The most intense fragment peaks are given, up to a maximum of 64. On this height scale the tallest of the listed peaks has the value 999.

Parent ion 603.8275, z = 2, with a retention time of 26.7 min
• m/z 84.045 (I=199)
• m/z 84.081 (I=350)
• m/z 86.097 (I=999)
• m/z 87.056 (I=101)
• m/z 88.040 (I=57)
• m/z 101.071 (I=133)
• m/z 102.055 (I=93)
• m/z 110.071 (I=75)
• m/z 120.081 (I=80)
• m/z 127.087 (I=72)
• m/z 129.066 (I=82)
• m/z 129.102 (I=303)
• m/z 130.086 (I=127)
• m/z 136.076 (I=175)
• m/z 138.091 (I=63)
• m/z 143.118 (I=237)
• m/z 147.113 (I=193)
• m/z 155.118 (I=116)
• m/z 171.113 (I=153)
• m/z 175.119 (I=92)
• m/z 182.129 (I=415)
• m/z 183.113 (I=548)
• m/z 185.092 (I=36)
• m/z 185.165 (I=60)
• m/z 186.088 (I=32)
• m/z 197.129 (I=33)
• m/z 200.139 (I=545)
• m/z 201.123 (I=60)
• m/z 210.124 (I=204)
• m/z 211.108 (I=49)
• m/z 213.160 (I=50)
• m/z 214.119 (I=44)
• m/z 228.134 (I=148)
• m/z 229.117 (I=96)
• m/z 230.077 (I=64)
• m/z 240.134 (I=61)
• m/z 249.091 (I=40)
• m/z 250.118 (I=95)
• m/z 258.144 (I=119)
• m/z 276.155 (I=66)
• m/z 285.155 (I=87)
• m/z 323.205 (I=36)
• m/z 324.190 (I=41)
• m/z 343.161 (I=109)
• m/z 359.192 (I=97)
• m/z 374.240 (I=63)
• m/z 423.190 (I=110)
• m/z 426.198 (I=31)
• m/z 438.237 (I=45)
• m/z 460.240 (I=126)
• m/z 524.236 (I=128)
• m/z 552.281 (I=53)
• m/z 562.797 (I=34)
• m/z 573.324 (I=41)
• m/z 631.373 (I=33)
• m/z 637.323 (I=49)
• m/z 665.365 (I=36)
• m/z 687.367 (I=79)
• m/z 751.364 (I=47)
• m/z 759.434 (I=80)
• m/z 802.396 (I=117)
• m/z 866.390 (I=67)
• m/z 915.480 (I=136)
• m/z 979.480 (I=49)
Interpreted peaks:
147.113	y1
374.240	y3
631.373	y6
759.434	y8
171.113	b2
285.155	b3
129.102	y1-H2O
130.086	y1-NH3
143.118	a2
240.134	int. SAV-H2O
258.144	int. SAV
84.081	immonium K-NH3
86.097	immonium L/I
87.056	immonium N
136.076	immonium Y
Possible peptides: {"AVNYGASAVNLK": "99%"}
Modified residues: none
Formula: C53H87N15O17
Calculated mass: 1205.6404 Da
Precursor mass error: +0.0 ppm
Cleavages seen: 6 of 11
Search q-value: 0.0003
Residues the ladder does not order: A1-V2, G5-A6, S7-V9, N10-L11
Probably mixed in: QVLDNLTM(ox)EK/2 at m/z 603.81, with b2 228.134, y2 276.155, y3 423.190, y4 524.236, y5 637.323, y6 751.364, y7 866.390, y8 979.480

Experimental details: Digestion protease: trypsin. Fragmentation: HCD.